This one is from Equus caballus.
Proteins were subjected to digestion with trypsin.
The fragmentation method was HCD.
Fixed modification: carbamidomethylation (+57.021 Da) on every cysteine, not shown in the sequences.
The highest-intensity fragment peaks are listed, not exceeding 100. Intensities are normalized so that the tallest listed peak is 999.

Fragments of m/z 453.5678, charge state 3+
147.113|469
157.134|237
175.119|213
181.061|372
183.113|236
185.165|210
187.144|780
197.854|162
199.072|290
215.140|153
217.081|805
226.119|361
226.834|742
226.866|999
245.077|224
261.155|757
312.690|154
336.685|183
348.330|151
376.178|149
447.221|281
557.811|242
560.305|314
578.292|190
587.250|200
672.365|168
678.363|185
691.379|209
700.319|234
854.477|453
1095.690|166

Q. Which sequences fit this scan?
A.
#1 DEGERIVLADNK, probability 99%

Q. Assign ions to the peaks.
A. 147.113 [y1]; 217.081 [a2]; 245.077 [b2]; 261.155 [y2]; 376.178 [y3]; 447.221 [y4]; 557.811 [y10²⁺]; 560.305 [y5]; 587.250 [b5]; 700.319 [b6]

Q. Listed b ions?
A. b2, b5 and b6.

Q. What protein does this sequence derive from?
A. Joining chain of multimeric IgA and IgM (A0A9L0RV55), residues 217 to 228; number of other genes with the same peptide: 8.

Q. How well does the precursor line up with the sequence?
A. The calculated m/z comes out at 453.5685, for an error of -1.6 ppm.